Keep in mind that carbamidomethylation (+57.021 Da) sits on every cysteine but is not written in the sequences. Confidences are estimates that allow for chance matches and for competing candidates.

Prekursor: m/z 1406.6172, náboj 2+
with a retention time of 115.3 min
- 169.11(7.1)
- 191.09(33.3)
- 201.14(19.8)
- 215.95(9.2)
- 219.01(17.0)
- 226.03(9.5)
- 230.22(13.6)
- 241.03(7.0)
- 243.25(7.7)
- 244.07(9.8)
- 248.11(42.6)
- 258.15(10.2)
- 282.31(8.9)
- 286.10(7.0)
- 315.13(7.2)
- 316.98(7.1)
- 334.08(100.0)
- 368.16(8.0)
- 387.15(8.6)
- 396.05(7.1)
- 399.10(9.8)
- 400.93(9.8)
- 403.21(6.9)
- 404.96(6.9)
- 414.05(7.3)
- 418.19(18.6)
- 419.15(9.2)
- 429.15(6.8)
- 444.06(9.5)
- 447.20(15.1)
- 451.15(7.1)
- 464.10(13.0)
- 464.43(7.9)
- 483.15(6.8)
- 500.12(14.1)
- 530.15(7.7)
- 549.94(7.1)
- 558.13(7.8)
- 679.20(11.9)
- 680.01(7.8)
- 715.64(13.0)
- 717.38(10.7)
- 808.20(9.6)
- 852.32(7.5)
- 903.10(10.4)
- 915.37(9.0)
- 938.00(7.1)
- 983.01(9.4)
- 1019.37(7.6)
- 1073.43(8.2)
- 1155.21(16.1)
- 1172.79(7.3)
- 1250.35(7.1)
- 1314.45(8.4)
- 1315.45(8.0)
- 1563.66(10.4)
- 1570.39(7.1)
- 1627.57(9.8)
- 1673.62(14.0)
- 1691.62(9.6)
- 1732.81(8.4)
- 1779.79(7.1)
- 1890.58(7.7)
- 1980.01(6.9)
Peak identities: {"y2": 248.11, "y4": 464.10, "y6": 679.20, "y7": 808.20, "y16": 1980.01, "b2": 219.01, "b3": 334.08, "b4": 447.20, "b10": 1250.35, "b15": 1890.58, "y2-H2O": 230.22, "y14-NH3": 1673.62, "b2-H2O": 201.14, "b3-NH3": 316.98, "b4-H2O": 429.15, "b5-H2O": 558.13, "a2": 191.09}
Candidates:
* SMDLEQECEQLREELNETNSETK - 90%
Precursor mass error: +0.8 ppm
Share of listed intensity explained: 44%
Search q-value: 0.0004
Taxon: Escherichia coli
Order taken from the database: S1-M2, E5-E7, C8-Q10, L11-L15, T18-N19, S20-E21, T22-K23

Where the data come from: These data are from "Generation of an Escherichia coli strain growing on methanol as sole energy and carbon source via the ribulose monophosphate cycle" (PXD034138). Sampled organism(s): Escherichia coli. Cell pellets were lysed in 8 M urea by sonication, then reduced (TCEP), alkylated (iodoacetamide) and digested with trypsin. Peptides were desalted on C18 and analysed by nanoLC (M-Class, C18) on an Orbitrap Fusion Lumos. Sample details: material: cells. For digestion, trypsin was used. Instrument = Orbitrap Fusion Lumos. Low-resolution MS/MS; allow 0.5 m/z on fragment masses.